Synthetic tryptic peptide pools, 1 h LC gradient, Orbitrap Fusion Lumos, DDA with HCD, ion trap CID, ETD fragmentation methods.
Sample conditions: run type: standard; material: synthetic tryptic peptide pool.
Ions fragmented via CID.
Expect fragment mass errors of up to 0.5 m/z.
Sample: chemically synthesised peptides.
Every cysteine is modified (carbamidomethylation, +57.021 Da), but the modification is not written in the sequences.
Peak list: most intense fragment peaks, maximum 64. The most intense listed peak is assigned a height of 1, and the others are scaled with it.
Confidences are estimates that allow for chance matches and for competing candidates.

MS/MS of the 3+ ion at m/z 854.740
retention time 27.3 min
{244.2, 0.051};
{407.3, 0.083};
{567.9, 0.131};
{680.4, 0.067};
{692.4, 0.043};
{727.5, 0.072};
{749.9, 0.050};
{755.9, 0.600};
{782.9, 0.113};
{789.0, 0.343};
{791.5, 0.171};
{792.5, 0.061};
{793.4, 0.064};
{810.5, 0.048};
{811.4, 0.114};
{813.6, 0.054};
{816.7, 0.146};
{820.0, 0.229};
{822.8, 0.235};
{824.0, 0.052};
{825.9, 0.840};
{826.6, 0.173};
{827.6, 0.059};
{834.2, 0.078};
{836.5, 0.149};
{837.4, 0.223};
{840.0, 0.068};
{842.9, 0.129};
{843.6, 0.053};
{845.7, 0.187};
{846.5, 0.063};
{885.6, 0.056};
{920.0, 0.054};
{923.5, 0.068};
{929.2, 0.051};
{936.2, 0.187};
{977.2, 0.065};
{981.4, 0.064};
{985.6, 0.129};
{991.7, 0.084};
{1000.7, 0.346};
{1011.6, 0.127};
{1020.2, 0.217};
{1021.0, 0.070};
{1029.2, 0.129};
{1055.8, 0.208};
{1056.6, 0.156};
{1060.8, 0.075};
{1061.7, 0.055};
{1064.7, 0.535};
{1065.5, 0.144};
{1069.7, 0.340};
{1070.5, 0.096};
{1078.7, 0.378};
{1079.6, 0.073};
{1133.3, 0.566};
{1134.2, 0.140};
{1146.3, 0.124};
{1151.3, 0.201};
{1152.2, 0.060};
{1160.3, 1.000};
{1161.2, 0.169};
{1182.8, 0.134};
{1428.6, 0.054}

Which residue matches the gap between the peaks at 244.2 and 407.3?
Peak-to-peak difference 163.1; matches tyrosine (Y), residue mass 163.1.

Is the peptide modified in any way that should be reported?
No reportable modification.

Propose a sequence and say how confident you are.
1) PTVHQECEQGFDRNASLSVYPK: high

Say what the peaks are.
- 244.2: y2+
- 407.3: y3+
- 567.9: y10++
- 692.4: b6+
- 727.5: y13++
- 755.9: y19+++
- 789.0: y20+++
- 791.5: y14++
- 793.4: y7+
- 822.8: y21+++
- 885.6: b15++
- 920.0: b16-H2O++
- 929.2: b16++
- 936.2: y16++
- 981.4: b8+
- 985.6: b17++
- 991.7: y17-H2O++
- 1000.7: y17++
- 1020.2: b18-H2O++
- 1029.2: b18++
- 1064.7: y18++
- 1069.7: b19-H2O++
- 1078.7: b19++
- 1133.3: y19++
- 1151.3: b20-H2O++
- 1160.3: b20++
- 1182.8: y20++
- 1428.6: b12+

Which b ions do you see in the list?
b6, b8, b12, b15, b16, b17, b18, b19 and b20.

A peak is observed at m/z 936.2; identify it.
m/z 936.2 represents y16++, namely the last 16 residues (CEQGFDRNASLSVYPK), charge 2+.

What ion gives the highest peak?
At m/z 1160.3 the ion is b20++, which denotes the first 20 residues (PTVHQECEQGFDRNASLSVY), charge 2+.